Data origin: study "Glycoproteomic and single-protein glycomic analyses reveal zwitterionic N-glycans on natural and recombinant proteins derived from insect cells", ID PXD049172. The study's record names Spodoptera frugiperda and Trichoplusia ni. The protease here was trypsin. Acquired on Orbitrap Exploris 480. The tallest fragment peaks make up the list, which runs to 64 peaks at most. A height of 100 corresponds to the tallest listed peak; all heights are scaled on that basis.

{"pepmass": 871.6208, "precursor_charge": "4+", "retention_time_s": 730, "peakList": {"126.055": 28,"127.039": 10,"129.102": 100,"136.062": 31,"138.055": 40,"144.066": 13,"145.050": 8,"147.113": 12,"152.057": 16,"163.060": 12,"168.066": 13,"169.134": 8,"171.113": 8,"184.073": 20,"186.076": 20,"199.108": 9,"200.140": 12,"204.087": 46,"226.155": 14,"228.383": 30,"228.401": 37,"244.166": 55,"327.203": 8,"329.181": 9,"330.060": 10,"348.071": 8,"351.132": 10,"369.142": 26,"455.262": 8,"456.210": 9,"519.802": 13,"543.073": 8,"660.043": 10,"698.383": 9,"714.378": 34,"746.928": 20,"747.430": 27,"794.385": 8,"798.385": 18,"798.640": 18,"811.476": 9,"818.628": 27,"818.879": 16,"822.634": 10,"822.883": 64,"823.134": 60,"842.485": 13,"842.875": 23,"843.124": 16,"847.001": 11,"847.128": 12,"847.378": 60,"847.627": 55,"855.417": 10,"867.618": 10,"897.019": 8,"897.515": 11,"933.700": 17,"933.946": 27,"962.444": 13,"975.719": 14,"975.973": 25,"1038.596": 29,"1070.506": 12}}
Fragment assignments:
147.113: y1
244.166: y2
714.378: y7
1038.596: y10
519.802: y10^2
746.928: y14^2
897.019: y17^2
660.043: y19^3
698.383: y20^3
200.140: b2
329.181: b3
129.102: y1-18
226.155: y2-18
327.203: y3-18
847.128: precursor-98^4
747.430: y14^2 13C
897.515: y17^2 13C
Top hit: KAES[Phospho]SDDS[Phospho]DS[Phospho]EDNATAKPTKQPVKPSNATPK 0.20 / KAES[Phospho]S[Phospho]DDS[Phospho]DSEDNATAKPTKQPVKPSNATPK 0.20 / KAES[Phospho]S[Phospho]DDSDS[Phospho]EDNATAKPTKQPVKPSNATPK 0.20 / KAESS[Phospho]DDS[Phospho]DS[Phospho]EDNATAKPTKQPVKPSNATPK 0.20
The site of the modification is ambiguous.
Precursor neutral mass: 3482.454 Da